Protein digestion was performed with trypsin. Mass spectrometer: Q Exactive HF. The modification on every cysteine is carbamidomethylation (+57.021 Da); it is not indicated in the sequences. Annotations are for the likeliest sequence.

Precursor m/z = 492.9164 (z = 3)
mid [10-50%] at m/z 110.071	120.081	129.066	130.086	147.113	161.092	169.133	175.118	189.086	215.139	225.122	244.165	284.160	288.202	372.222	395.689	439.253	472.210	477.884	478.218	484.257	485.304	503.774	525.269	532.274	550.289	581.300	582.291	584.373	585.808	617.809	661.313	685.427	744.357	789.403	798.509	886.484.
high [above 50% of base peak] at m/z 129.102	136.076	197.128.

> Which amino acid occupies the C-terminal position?
Arginine (R)

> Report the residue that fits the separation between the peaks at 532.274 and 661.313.
They sit 129.039 apart, and that matches glutamate (E) (residue mass 129.043).

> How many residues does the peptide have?
A total of 12 residues.

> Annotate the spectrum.
- 175.118: y1
- 215.139: a2
- 225.122: b2-H2O
- 288.202: y2
- 525.269: y8²⁺
- 532.274: y4
- 550.289: y9-CH4SO²⁺
- 582.291: y9²⁺
- 585.808: y10-CH4SO²⁺
- 617.809: y10²⁺
- 661.313: y5
- 789.403: y6

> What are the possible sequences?
ELANM[Oxidation]LKEDELR, secure

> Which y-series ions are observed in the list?
y1, y2, y4, y5, y6, y8, y9 and y10.

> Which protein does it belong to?
ADP-ribosylation factor (A0A7M6UCP8), residues 106 to 117.